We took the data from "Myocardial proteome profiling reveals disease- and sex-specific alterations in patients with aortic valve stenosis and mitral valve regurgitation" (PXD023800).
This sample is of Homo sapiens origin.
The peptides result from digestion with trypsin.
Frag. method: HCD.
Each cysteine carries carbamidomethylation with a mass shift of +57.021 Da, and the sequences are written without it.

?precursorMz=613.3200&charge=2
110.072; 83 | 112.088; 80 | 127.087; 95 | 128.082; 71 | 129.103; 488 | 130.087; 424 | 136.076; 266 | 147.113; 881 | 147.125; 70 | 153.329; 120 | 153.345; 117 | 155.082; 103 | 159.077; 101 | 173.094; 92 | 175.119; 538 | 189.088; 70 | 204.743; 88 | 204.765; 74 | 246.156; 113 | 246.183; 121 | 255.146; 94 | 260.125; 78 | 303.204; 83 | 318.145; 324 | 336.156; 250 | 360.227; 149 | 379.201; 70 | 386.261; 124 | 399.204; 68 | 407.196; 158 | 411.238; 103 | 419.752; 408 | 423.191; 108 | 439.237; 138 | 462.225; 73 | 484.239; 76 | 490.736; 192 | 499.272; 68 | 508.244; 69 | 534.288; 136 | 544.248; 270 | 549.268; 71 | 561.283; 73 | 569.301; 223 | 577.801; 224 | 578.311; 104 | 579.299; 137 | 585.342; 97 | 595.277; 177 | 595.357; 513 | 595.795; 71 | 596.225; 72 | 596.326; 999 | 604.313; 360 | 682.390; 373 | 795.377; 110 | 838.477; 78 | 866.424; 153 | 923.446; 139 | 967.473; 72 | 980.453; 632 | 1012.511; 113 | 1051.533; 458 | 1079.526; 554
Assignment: ASNDRPPGAGGVK (prob. 0.99)
Monoisotopic mass: 1224.6211 Da
Share of listed intensity explained: 55%
Backbone bonds with an ion: 10 of 12
Source protein: Adenylosuccinate synthetase isozyme 1 (ADSS1, Q8N142)
Location: 6-18
Taxon: Homo sapiens
Measured neutral mass: 1224.625 Da
Residues whose order the peaks leave open: N3-D4, P7-G8
Explained peaks:
mz,ion
147.11,y1
980.45,b11
1079.53,b12
129.10,y1-H2O
1051.53,a12
130.09,y1-NH3
419.75,y9++
682.39,y8
604.31,precursor-H2O++
544.25,b5
577.80,y12++
569.30,y12-NH3++
490.74,b11++
866.42,b9
360.23,y4
923.45,b10
534.29,y11++
246.18,y2
795.38,b8
155.08,int. PG
411.24,y9-NH3++
159.08,b2
585.34,y7
127.09,int. PG-CO
303.20,y3
112.09,Imm-R-NH3
838.48,y9
462.23,b10++